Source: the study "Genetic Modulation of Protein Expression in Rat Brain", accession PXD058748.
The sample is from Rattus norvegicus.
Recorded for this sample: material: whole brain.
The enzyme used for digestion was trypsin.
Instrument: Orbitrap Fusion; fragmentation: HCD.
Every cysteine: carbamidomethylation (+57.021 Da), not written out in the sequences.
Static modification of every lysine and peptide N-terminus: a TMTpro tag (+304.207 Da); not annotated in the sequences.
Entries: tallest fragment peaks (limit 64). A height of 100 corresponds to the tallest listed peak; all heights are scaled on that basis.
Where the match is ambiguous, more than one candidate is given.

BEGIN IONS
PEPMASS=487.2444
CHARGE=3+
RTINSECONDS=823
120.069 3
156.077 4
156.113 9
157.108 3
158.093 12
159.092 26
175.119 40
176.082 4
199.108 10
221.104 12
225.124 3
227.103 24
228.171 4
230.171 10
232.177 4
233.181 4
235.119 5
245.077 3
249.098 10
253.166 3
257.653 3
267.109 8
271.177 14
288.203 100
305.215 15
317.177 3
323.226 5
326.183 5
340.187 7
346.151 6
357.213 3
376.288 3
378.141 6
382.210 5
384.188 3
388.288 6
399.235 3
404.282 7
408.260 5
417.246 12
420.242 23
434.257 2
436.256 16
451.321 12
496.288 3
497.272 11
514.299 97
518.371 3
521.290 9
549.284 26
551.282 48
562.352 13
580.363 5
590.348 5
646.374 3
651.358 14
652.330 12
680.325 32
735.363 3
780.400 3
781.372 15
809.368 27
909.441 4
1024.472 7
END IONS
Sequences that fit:
  MDEEHPELR 0.99
Elemental formula: C55[13C]7H99N15[15N]2O21S; Calculated monoisotopic mass: 1458.7098 Da; Cleavages seen: 8 of 8; From protein: Secernin-1 (Scrn1, Q6AY84); Protein positions: 197-205; Observed mass: 1458.711 Da; Residues whose order the peaks leave open: none
Ion assignments: y1 175.119; y2 288.203; y3 417.246; y4 514.299; y4++ 257.653; y5 651.358; y5++ 326.183; y6 780.400; y7 909.441; y8 1024.472; b1 436.256; b2 551.282; b3 680.325; b4 809.368; y1-H2O 157.108; y1-NH3 158.093; y2-NH3 271.177; y3-H2O 399.235; y4-H2O 496.288; y4-NH3 497.272; y5-H2O++ 317.177; a1 408.260; a3 652.330; a4 781.372; internal PE-CO 199.108; internal PE 227.103; internal HP 235.119; internal DE 245.077; internal EH-H2O 249.098; internal EH 267.109; internal PEL 340.187; intact tag 305.215